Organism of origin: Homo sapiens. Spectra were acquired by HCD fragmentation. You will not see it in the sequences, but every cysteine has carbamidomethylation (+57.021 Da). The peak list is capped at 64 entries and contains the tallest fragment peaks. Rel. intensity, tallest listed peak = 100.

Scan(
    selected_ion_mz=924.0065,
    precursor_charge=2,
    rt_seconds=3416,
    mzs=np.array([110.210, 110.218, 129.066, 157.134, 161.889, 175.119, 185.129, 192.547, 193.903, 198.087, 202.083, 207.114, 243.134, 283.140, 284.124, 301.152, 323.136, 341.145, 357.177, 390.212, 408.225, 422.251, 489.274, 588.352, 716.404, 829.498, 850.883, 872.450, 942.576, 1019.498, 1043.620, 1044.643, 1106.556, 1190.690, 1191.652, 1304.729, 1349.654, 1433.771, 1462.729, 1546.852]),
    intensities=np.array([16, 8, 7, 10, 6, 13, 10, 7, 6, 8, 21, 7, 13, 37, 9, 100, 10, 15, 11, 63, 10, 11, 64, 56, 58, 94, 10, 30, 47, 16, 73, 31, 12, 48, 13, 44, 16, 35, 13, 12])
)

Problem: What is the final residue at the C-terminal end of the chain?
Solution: Arginine (R)

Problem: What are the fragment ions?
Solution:
y(1)	175.12
y(3)	390.21
y(4)	489.27
y(5)	588.35
y(6)	716.40
y(7)	829.50
y(8)	942.58
y(9)	1043.62
y(10)	1190.69
y(11)	1304.73
y(12)	1433.77
y(13)	1546.85
b(2)	202.08
b(3)	301.15
b(3)-H2O	283.14
b(3)-NH3	284.12
internal-LE	243.13
internal-LEN	357.18

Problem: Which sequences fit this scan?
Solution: NSVLENFTILQVVTNR
Posterior probability: 99%
Also possible: none in contention

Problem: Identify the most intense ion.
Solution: m/z 301.152 is b(3): the first 3 residues (NSV), charge 1+.

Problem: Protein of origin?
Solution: Transcriptional enhancer factor TEF-3 (TEAD4, Q15561), residues 387 to 402 (shared; other genes: 1).

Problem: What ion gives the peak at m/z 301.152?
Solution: The peak at m/z 301.152 is b(3): the first 3 residues (NSV), charge 1+.